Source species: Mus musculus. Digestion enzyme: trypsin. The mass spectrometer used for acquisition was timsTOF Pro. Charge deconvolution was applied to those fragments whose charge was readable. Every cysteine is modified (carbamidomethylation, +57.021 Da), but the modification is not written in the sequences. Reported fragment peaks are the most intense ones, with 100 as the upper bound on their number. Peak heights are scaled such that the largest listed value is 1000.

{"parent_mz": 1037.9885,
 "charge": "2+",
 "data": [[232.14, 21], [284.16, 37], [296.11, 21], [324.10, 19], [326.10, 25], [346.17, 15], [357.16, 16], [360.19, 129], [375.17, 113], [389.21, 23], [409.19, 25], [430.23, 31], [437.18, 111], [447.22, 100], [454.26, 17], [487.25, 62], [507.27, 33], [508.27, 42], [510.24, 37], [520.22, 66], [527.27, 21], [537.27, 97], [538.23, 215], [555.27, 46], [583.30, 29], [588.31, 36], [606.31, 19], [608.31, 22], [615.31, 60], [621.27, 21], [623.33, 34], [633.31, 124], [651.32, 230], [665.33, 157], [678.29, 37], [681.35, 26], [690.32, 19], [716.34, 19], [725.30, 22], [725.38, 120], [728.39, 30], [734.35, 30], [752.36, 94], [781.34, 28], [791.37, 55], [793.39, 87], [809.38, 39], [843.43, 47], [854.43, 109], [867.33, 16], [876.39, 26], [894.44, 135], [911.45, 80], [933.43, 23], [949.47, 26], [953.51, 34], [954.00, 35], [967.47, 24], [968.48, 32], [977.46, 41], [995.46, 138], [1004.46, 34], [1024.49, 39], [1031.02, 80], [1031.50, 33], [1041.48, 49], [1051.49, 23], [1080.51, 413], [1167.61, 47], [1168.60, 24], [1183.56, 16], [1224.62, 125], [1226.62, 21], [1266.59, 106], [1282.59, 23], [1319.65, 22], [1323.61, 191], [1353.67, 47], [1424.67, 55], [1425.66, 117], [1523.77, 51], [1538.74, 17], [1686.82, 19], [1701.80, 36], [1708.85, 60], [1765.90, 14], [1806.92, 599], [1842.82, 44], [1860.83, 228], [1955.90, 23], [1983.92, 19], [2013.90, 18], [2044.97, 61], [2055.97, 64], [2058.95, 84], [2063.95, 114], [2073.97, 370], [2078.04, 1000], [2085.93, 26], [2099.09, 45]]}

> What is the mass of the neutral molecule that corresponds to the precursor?
Computed: 2073.962 Da. Method: (m/z − 1.00728) × 2.

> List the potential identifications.
TICYITGWGETQGTFGAGR
Assignment confidence: confident

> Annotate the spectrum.
y2 (232.14) | b3-H2O (357.16) | y4 (360.19) | b3 (375.17) | internal ICY (437.18) | y5 (507.27) | a4 (510.24) | b4-H2O (520.22) | b4 (538.23) | y6 (608.31) | b5-H2O (633.31) | b5 (651.32) | y7 (665.33) | b6-H2O (734.35) | b6 (752.36) | b7-H2O (791.37) | y8 (793.39) | b7 (809.38) | y9 (894.44) | a8 (967.47) | b8-H2O (977.46) | b8 (995.46) | y11 (1080.51) | y12 (1266.59) | b11 (1282.59) | y13 (1323.61) | y14 (1424.67) | y17-H2O (1842.82) | y17 (1860.83) | y18-H2O (1955.90)

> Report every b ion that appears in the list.
b3, b4, b5, b6, b7, b8 and b11.

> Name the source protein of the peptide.
Plasminogen (Plg, P20918), residues 699 to 717.

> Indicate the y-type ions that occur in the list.
y2, y4, y5, y6, y7, y8, y9, y11, y12, y13, y14 and y17.

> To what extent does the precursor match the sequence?
The deviation from the calculated m/z of 1037.9862 is +2.2 ppm.